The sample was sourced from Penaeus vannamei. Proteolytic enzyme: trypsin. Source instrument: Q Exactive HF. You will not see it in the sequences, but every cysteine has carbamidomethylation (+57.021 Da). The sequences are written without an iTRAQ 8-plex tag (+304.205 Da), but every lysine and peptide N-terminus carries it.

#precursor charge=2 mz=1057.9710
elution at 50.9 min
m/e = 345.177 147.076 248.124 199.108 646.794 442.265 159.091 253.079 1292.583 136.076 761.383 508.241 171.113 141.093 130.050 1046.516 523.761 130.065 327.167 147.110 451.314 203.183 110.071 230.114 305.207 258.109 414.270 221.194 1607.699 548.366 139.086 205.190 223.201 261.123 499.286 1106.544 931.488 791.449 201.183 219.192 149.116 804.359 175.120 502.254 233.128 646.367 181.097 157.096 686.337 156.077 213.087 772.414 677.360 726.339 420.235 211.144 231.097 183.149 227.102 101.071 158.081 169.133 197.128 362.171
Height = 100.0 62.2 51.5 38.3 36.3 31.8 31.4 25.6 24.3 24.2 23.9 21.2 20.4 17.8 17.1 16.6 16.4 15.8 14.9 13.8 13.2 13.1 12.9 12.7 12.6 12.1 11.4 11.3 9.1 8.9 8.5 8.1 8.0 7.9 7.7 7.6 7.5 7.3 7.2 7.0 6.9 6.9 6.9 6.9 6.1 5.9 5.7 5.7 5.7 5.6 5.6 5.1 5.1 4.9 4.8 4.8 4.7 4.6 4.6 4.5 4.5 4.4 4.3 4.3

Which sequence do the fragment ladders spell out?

The neutral mass of the precursor (m/z 1057.9710, 2+) is 2113.927 Da.

Here is the y series, read from the C-terminus and starting from water plus a proton (19.018):
y1 147.076: +128.058 = Q
y2 248.124: +101.048 = T
y3 345.177: +97.053 = P
y4 508.241: +163.064 = Y
Intact peptide (MH+) less the final y ion: 1606.69 = an unassigned stretch

Stepping through the b ions from the N-terminus, beginning from a proton (1.007):
b1 442.265: +441.258 = H with the terminal +304.21
b2 499.286: +57.021 = G
b3 646.367: +147.081 = F
b4 761.383: +115.016 = D
b6 931.488: +170.105 = a gap that may be A + V, or G + L/I (this step gives no order)
b7 1046.516: +115.028 = D
b9 1292.583: +246.067 = a gap that may be D + M (this step gives no order)
b11 1607.699: +315.116 = a gap that may be E + W (this step gives no order)

Partial sequence: HGFD<gap 170.105>D<gap 246.067><gap 315.116>YPTQ.

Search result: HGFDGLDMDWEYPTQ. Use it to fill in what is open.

- GL: calculated 170.106, observed 170.105
- MD: calculated 246.067, observed 246.067
- WE: calculated 315.122, observed 315.116
Peptide mass: 2113.936 Da (calculated).

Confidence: near certain, 99%
Peak labels: 345.177 is y(3) | 147.076 is y(1) | 248.124 is y(2) | 199.108 is PT internal | 646.794 is b(9)²⁺ | 442.265 is b(1) | 159.091 is W immonium | 1292.583 is b(9) | 136.076 is Y immonium | 761.383 is b(4) | 508.241 is y(4) | 171.113 is GL internal | 130.050 is y(1)-NH3 | 1046.516 is b(7) | 523.761 is b(7)²⁺ | 327.167 is y(3)-H2O | 110.071 is H immonium | 230.114 is y(2)-H2O | 414.270 is a(1) | 1607.699 is b(11) | 261.123 is YP internal | 499.286 is b(2) | 931.488 is b(6) | 804.359 is b(11)²⁺ | 233.128 is YP-CO internal | 646.367 is b(3) | 181.097 is PT-H2O internal | 231.097 is y(2)-NH3 | 101.071 is Q immonium | 362.171 is YPT internal